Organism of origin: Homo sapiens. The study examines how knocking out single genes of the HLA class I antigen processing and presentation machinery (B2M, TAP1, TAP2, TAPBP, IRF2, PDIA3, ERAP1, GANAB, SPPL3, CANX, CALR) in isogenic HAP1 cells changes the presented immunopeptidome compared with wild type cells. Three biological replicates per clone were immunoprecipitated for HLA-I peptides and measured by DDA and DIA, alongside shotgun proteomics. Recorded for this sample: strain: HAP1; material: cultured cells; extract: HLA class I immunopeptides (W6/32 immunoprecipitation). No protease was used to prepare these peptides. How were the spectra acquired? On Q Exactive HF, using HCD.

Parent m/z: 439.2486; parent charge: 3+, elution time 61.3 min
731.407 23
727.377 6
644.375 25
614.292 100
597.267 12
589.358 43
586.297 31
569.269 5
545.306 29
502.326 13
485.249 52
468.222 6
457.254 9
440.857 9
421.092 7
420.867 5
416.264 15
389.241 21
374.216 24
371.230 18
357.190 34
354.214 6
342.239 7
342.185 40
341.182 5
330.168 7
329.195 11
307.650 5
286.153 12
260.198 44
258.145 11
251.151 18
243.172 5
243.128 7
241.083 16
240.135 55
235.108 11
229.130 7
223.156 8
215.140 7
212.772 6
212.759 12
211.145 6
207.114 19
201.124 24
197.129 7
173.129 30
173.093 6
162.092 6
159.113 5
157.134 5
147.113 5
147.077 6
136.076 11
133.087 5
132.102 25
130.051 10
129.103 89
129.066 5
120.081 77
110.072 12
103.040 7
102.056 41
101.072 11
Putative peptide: REAQELSLEKL (confident)
Modified residues: none | Calculated monoisotopic mass: 1314.7143 Da | Error: +7.3 ppm | Matched intensity: 43% | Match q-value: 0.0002 | Species: Homo sapiens | Precursor neutral mass: 1314.724 Da | Residues whose order the peaks leave open: R1-E2
Annotation: 132.102 y1, 260.198 y2, 389.241 y3, 502.326 y4, 589.358 y5, 286.153 b2, 357.190 b3, 485.249 b4, 243.128 b4++, 614.292 b5, 307.650 b5++, 727.377 b6, 243.172 y2-NH3, 371.230 y3-H2O, 468.222 b4-NH3, 597.267 b5-NH3, 329.195 a3, 457.254 a4, 586.297 a5, 330.168 internal ELS, 101.072 Imm-Q, 102.056 Imm-E